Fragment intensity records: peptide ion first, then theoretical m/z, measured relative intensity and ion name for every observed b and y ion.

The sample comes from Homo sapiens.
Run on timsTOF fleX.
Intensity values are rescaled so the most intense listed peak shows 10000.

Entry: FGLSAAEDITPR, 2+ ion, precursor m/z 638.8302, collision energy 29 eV
peak 272.172 / 2976 y2
peak 318.181 / 1840 b3
peak 373.219 / 3176 y3
peak 405.213 / 1605 b4
peak 476.250 / 4683 b5
peak 486.303 / 1171 y4
peak 547.287 / 803 b6
peak 601.330 / 1639 y5
peak 676.330 / 1037 b7
peak 730.373 / 3579 y6
peak 791.357 / 1772 b8
peak 801.410 / 10000 y7
peak 872.447 / 5752 y8
peak 904.441 / 1472 b9
peak 959.479 / 5918 y9
peak 1005.489 / 1538 b10
peak 1129.585 / 1104 y11

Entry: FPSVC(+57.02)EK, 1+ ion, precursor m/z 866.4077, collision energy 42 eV
peak 436.186 / 7158 y3
peak 591.260 / 9204 b5
peak 622.286 / 10000 y5
peak 719.339 / 8638 y6
peak 720.302 / 5684 b6

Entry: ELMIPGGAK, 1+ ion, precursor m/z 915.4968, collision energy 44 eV
peak 275.171 / 7290 y3
peak 429.246 / 6777 y5
peak 542.330 / 10000 y6
peak 673.370 / 7119 y7
peak 769.391 / 1694 b8

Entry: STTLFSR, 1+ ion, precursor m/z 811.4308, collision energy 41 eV
peak 409.219 / 4419 y3
peak 522.303 / 2712 y4
peak 550.287 / 5503 b5
peak 637.319 / 5195 b6
peak 724.399 / 10000 y6

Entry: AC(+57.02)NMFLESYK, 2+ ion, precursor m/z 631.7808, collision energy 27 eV
peak 346.118 / 4590 b3
peak 397.208 / 3525 y3
peak 477.158 / 5493 b4
peak 526.251 / 5244 y4
peak 624.227 / 3196 b5
peak 639.335 / 4263 y5
peak 737.311 / 5327 b6
peak 786.403 / 10000 y6
peak 866.354 / 2458 b7
peak 917.444 / 6064 y7
peak 1031.487 / 4509 y8

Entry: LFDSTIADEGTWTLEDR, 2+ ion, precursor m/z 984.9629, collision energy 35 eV
peak 748.388 / 8975 b7
peak 863.415 / 10000 b8
peak 977.469 / 6025 y8
peak 992.457 / 2820 b9
peak 1106.511 / 3206 y9
peak 1221.538 / 5640 y10

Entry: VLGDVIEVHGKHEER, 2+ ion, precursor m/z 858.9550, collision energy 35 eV
peak 570.263 / 10000 y4
peak 726.403 / 4880 b7
peak 755.379 / 5952 y6
peak 825.472 / 6548 b8
peak 962.531 / 2500 b9
peak 1147.647 / 1071 b11
peak 1233.633 / 7261 y10

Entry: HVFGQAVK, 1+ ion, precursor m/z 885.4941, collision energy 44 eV
peak 441.224 / 10000 b4
peak 502.298 / 8506 y5
peak 569.283 / 7163 b5
peak 649.367 / 9404 y6
peak 739.389 / 9849 b7